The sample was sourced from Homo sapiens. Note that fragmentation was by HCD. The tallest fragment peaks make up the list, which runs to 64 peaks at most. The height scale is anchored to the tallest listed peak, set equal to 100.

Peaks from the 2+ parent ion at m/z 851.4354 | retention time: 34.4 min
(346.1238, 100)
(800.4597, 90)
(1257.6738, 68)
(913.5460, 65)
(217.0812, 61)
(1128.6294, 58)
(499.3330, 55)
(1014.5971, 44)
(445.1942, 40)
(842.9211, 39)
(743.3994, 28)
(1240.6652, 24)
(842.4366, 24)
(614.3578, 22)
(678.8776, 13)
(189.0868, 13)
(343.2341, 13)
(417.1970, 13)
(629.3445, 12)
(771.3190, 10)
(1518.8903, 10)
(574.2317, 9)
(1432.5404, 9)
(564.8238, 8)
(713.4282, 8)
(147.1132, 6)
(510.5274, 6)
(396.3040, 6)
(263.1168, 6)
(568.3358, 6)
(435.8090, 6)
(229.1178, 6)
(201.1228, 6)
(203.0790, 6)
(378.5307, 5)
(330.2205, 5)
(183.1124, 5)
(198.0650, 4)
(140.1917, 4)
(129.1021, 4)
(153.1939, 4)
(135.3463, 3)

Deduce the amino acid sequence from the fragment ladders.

The neutral mass of the precursor (m/z 851.4354, 2+) is 1700.856 Da.

Take water plus a proton (19.018) as the start and read the y series from the C-terminus:
y1 147.1132: +128.0954 = K
y3 343.2341: +196.1209 = a mass that would fit P + V
y4 499.3330: +156.0989 = R
y5 614.3578: +115.0248 = D
y6 713.4282: +99.0704 = V
y7 800.4597: +87.0315 = S
y8 913.5460: +113.0863 = L/I
y9 1014.5971: +101.0511 = T
y10 1128.6294: +114.0323 = N
y11 1257.6738: +129.0444 = E
From the last y ion up to MH+: 444.19 = residues not identified by this step

b ladder from the N-terminus, baseline proton = 1.007:
b2 217.0812: +216.0739 = a mass that would fit D + T, or E + S
b3 346.1238: +129.0426 = E
b4 445.1942: +99.0704 = V
b5 574.2317: +129.0375 = E

Reading, N- to C-terminus: <gap 216.0739>EVENTLSVDR<gap 196.1209>K (unresolved stretches are given as masses). Mass does not tell L from I, so L stands for either.

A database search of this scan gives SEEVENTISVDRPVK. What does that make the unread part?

216.0739 Da is SE, whose residues add up to 216.075.
196.1209 Da is PV, whose residues add up to 196.121.
Whole peptide: calculated 1700.858 Da, measured 1700.856.

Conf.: 99%
Annotation:
- y1-18, 129.1021
- y1, 147.1132
- int IS-18, 183.1124
- a2, 189.0868
- int IS, 201.1228
- b2, 217.0812
- int EV, 229.1178
- y3, 343.2341
- b3, 346.1238
- a4, 417.1970
- b4, 445.1942
- y4, 499.3330
- y10^2, 564.8238
- b5, 574.2317
- y5, 614.3578
- y11^2, 629.3445
- y12^2, 678.8776
- y6, 713.4282
- y13^2, 743.3994
- b7-18, 771.3190
- y7, 800.4597
- precursor-18^2, 842.4366
- precursor-17^2, 842.9211
- y8, 913.5460
- y9, 1014.5971
- y10, 1128.6294
- y11-17, 1240.6652
- y11, 1257.6738